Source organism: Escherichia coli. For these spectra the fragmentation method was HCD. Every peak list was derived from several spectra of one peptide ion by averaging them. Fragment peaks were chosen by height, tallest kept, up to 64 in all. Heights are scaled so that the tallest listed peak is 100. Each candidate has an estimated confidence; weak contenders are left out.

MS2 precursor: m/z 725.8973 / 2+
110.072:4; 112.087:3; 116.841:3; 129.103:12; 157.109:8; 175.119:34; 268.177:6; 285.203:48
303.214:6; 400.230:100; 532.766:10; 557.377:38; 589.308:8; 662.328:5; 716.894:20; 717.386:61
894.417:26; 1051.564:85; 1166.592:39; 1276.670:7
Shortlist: {"RKN[Deamidated]NQHDVAIVR": "secure"}
Mods: deamidation on N3
Matched intensity: 95%
Taxon: Escherichia coli
Annotation:
175.119 y1
557.377 y5
1051.564 y9
1166.592 y10
285.203 b2
400.230 b3
894.417 b7
532.766 b9++
589.308 b10++
1276.670 b11
157.109 y1-H2O
268.177 b2-NH3
716.894 parent-H2O++
717.386 parent-NH3++
110.072 immonium H
112.087 immonium R-NH3